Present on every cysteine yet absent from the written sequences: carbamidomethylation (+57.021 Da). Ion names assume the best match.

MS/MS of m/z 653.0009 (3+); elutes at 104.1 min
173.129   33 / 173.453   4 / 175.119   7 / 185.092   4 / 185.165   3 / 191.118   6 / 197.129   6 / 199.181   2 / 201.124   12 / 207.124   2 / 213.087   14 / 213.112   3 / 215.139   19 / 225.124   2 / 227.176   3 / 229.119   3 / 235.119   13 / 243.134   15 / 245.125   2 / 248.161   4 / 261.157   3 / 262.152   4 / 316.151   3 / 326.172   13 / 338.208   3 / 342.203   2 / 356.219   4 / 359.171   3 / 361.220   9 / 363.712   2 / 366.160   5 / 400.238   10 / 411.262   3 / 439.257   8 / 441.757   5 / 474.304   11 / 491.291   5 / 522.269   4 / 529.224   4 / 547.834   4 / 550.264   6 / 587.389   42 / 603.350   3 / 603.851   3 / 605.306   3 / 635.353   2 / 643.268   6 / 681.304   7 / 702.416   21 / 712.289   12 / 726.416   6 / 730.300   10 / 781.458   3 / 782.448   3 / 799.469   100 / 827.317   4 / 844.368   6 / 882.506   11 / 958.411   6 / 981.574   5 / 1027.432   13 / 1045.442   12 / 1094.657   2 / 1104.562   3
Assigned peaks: 175.119 is y1 | 262.152 is y2 | 361.220 is y3 | 474.304 is y4 | 587.389 is y5 | 702.416 is y6 | 799.469 is y7 | 400.238 is y7²⁺ | 201.124 is b2 | 316.151 is b3 | 550.264 is b5 | 681.304 is b6 | 844.368 is b7 | 958.411 is b8 | 1045.442 is b9 | 245.125 is y2-NH3 | 781.458 is y7-H2O | 782.448 is y7-NH3 | 981.574 is y9-H2O | 491.291 is y9-H2O²⁺ | 1027.432 is b9-H2O | 173.129 is a2 | 522.269 is a5 | 185.092 is internal DP-CO | 199.181 is internal LL-CO | 207.124 is internal PH-CO | 213.087 is internal DP | 227.176 is internal LL | 229.119 is internal LD | 235.119 is internal PH | 326.172 is internal LDP | 342.203 is internal DLL | 366.160 is internal PHM | 439.257 is internal IPDL | 529.224 is internal PHMY | 643.268 is internal PHMYN | 730.300 is internal PHMYNS
Proposed peptide: SLDPHMYNSIPDLLVSR [almost certain, 99%]
Chemical formula: C86H137N23O27S | Backbone bonds with an ion: 14 of 16 | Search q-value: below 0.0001

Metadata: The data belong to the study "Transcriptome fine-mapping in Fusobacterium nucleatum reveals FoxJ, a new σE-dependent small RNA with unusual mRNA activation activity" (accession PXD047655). In terms of species, the sample is from Fusobacterium nucleatum subsp. nucleatum ATCC 23726. Conditions of this sample: strain: ATCC 23726; material: cells; genome: NZ_CP028109.1. The peptides come from proteins digested with trypsin. Data were collected with HCD fragmentation on Orbitrap Fusion.